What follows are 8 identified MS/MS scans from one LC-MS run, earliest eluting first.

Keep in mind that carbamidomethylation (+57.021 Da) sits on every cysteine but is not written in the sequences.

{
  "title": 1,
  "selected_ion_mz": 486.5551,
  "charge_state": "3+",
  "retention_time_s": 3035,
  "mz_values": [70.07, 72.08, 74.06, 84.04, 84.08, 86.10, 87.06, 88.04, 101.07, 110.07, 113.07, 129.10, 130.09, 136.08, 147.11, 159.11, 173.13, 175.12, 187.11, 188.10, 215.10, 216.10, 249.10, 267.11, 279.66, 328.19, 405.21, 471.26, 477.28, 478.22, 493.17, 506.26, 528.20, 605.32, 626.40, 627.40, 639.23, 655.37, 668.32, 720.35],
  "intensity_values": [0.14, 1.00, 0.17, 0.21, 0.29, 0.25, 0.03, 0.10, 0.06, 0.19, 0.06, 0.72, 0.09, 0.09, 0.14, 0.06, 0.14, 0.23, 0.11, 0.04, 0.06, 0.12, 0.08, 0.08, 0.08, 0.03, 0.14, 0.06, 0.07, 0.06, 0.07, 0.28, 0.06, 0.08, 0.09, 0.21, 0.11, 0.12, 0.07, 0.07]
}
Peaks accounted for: [(175.12, "y1"), (405.21, "y3"), (506.26, "y4"), (605.32, "y5"), (720.35, "y6"), (267.11, "b2"), (639.23, "b5"), (249.10, "b2-H2O"), (493.17, "b4-H2O"), (72.08, "imm(V)"), (74.06, "imm(T)"), (84.04, "imm(E-H2O)"), (88.04, "imm(D)"), (101.07, "imm(Q)"), (110.07, "imm(H)")]
Rank 1: EHEDQVDVTTER, 99%
Theoretical neutral mass: 1456.6430 Da

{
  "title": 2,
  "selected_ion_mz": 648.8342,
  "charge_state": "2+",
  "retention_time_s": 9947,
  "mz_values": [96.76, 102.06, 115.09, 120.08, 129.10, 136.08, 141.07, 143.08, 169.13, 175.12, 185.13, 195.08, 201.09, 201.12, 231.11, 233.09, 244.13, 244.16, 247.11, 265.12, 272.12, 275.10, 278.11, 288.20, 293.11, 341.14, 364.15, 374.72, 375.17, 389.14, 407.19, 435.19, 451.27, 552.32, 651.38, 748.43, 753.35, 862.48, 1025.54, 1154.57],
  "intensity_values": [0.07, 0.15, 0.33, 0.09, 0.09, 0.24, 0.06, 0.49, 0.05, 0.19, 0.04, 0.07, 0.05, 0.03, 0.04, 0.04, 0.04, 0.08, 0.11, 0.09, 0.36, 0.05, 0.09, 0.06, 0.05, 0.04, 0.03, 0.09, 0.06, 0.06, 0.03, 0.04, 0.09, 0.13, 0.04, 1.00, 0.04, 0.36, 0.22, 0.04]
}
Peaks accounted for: [(175.12, "y1"), (288.20, "y2"), (451.27, "y3"), (552.32, "y4"), (651.38, "y5"), (748.43, "y6"), (374.72, "y6(2+)"), (862.48, "y7"), (1025.54, "y8"), (1154.57, "y9"), (143.08, "b2"), (272.12, "b3"), (435.19, "b4"), (115.09, "a2"), (244.13, "a3"), (407.19, "a4"), (201.09, "int(AE)"), (201.12, "int(VT)"), (247.11, "int(TY-H2O)"), (265.12, "int(TY)"), (275.10, "int(EY-H2O)"), (278.11, "int(YN)"), (293.11, "int(EY)"), (364.15, "int(AEY)"), (375.17, "int(YNP)"), (102.06, "imm(E)"), (136.08, "imm(Y)")]
Rank 1: AAEYNPVTYIR, 99%
Theoretical neutral mass: 1295.6510 Da

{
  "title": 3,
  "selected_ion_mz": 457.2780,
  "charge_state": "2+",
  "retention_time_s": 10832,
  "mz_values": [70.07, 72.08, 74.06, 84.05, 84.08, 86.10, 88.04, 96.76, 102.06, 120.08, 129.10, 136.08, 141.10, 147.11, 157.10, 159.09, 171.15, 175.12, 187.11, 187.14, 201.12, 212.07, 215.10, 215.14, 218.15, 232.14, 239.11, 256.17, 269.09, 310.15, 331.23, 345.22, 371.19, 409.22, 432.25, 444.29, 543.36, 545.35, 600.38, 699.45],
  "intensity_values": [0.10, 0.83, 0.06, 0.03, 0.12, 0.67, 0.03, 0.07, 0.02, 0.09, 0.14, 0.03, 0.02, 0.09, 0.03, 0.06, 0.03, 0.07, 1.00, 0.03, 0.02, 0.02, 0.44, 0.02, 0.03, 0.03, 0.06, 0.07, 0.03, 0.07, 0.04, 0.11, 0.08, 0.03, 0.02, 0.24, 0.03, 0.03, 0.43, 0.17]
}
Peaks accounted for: [(175.12, "y1"), (232.14, "y2"), (345.22, "y3"), (444.29, "y4"), (543.36, "y5"), (600.38, "y6"), (699.45, "y7"), (215.10, "b2"), (371.19, "b4"), (88.04, "a1"), (187.11, "a2"), (129.10, "int(VG-CO)"), (157.10, "int(VG)"), (256.17, "int(VVG)"), (72.08, "imm(V)"), (86.10, "imm(L/I)")]
Rank 1: DVVGVVIGR, 99%
Theoretical neutral mass: 912.5393 Da

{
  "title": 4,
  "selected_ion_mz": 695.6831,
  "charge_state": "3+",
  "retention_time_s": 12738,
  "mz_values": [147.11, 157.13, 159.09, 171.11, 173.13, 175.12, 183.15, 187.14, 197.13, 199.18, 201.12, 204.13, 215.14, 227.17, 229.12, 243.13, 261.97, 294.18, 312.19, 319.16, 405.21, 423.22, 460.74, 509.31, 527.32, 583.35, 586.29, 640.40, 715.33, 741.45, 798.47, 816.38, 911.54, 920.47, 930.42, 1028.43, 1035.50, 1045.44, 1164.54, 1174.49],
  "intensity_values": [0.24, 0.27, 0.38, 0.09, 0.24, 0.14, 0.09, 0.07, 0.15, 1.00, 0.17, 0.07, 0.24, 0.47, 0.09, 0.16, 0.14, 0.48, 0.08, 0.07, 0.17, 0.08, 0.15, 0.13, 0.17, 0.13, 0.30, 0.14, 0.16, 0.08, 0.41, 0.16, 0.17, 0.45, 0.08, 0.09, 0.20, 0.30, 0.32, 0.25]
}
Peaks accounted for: [(147.11, "y1"), (294.18, "y2"), (423.22, "y3"), (586.29, "y4"), (715.33, "y5"), (816.38, "y6"), (930.42, "y7"), (1045.44, "y8"), (1174.49, "y9"), (527.32, "b5"), (640.40, "b6"), (741.45, "b7"), (798.47, "b8"), (911.54, "b9"), (405.21, "y3-H2O"), (1028.43, "y8-NH3"), (509.31, "b5-H2O"), (312.19, "b6-NH3(2+)"), (171.11, "int(GL)"), (187.14, "int(IT-CO)"), (197.13, "int(IT-H2O)"), (215.14, "int(IT)"), (243.13, "int(LE)")]
Rank 1: KSPITITGLEDNTEYEFK, 99%
Theoretical neutral mass: 2084.0314 Da
Probable co-eluting peptide: LLEDPVYEIDGK (2+, m/z 695.86): y2 204.13, b2 227.17, y3 319.16, y8 920.47, y9 1035.50, y10 1164.54

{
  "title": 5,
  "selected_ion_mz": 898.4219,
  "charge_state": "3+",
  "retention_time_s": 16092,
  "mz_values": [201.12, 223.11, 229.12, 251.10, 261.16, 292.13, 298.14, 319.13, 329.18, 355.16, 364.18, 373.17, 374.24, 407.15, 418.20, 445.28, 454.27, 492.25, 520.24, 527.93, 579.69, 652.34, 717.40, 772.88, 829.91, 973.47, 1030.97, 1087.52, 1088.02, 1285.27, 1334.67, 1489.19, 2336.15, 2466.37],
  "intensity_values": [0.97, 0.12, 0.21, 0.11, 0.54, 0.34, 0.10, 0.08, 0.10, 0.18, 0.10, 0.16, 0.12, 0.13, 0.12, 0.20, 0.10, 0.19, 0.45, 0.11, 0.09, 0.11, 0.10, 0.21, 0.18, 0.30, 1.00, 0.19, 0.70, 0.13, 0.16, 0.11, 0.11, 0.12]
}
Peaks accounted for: [(261.16, "y2"), (374.24, "y3"), (445.28, "y4"), (772.88, "y14(2+)"), (829.91, "y15(2+)"), (973.47, "y18(2+)"), (1030.97, "y19(2+)"), (1087.52, "y20(2+)"), (229.12, "b2"), (373.17, "b4"), (520.24, "b5"), (298.14, "b3-H2O"), (355.16, "b4-H2O"), (201.12, "a2"), (492.25, "a5"), (292.13, "int(SGF)")]
Rank 1: DLSGFIDGTENPADDESRTEVAINK, 90%
Theoretical neutral mass: 2692.2464 Da

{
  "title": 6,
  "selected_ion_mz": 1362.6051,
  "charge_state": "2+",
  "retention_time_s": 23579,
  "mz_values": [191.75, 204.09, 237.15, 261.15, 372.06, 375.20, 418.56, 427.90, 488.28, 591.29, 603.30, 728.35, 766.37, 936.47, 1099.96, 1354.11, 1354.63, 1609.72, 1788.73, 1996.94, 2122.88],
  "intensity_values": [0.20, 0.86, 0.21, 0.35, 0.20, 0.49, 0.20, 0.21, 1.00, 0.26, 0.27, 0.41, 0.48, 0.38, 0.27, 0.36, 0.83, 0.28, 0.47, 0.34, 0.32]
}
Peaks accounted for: [(261.15, "y2"), (375.20, "y3"), (488.28, "y4"), (603.30, "y5"), (766.37, "y6"), (936.47, "y8"), (1609.72, "y14"), (1788.73, "b16"), (591.29, "b6-H2O")]
Rank 1: GTFGFVEFDDSRDAEDAVYDLNNK, 90%
Theoretical neutral mass: 2723.1987 Da

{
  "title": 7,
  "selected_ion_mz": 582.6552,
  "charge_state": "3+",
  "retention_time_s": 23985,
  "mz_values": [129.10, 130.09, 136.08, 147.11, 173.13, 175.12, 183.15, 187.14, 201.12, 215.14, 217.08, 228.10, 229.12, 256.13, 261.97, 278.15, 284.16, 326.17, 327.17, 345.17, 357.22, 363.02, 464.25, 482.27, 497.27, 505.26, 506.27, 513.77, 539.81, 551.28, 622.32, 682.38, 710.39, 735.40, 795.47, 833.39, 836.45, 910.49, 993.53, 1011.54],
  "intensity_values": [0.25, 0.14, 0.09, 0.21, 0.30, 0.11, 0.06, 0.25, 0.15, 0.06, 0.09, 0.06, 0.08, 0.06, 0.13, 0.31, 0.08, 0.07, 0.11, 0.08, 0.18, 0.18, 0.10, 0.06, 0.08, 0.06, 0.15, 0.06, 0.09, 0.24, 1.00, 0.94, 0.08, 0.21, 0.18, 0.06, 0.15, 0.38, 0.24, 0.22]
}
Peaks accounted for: [(147.11, "y1"), (278.15, "y2"), (464.25, "y4"), (551.28, "y5"), (622.32, "y6"), (735.40, "y7"), (836.45, "y8"), (201.12, "b2"), (357.22, "b3"), (682.38, "b6"), (795.47, "b7"), (910.49, "b8"), (1011.54, "b9"), (506.27, "b9(2+)"), (129.10, "y1-H2O"), (130.09, "y1-NH3"), (993.53, "b9-H2O"), (497.27, "b9-H2O(2+)"), (173.13, "a2"), (187.14, "int(TI-CO)"), (215.14, "int(TI)"), (217.08, "int(DT)"), (229.12, "int(LD)"), (326.17, "int(PLD)"), (345.17, "int(ASSV)"), (482.27, "int(RPLD)")]
Rank 1: SIRPLDIDTIASSVMK, 99%
Theoretical neutral mass: 1744.9393 Da

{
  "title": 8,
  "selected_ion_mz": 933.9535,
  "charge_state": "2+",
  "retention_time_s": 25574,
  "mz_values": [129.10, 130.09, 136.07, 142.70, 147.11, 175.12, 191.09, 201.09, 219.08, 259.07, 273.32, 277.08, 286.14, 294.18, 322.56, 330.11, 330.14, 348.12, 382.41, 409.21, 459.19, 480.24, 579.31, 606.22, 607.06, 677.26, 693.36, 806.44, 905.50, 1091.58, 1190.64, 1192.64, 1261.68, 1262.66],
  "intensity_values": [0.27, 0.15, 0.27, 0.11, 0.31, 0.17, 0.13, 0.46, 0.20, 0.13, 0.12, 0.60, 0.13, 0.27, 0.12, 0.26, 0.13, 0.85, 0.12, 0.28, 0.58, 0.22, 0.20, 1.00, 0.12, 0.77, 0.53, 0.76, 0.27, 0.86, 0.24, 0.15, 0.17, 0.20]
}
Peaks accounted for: [(147.11, "y1"), (294.18, "y2"), (409.21, "y3"), (480.24, "y4"), (579.31, "y5"), (693.36, "y6"), (806.44, "y7"), (905.50, "y8"), (1091.58, "y10"), (1190.64, "y11"), (1261.68, "y12"), (330.14, "b3"), (459.19, "b4"), (606.22, "b5"), (677.26, "b6"), (129.10, "y1-H2O"), (130.09, "y1-NH3"), (191.09, "int(M(ox)A-CO)"), (201.09, "int(AE)"), (219.08, "int(M(ox)A)"), (259.07, "int(EM(ox)-H2O)"), (277.08, "int(EM(ox))"), (286.14, "int(AVD)"), (330.11, "int(AEM(ox)-H2O)"), (348.12, "int(AEM(ox))")]
Rank 1: (pyro)-QFAEM(ox)AVDAVLNVADFK, 99%
Theoretical neutral mass: 1865.8870 Da

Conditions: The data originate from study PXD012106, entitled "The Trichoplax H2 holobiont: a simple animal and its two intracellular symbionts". The sample analysed here came from Trichoplax sp. H2. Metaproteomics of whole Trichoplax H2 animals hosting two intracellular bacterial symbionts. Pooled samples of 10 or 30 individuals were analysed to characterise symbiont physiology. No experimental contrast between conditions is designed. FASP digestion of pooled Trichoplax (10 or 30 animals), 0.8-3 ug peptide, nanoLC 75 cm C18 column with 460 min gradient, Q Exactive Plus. Sample conditions: material: whole animals. Peptides were generated by digestion with trypsin. The spectra were recorded with HCD fragmentation.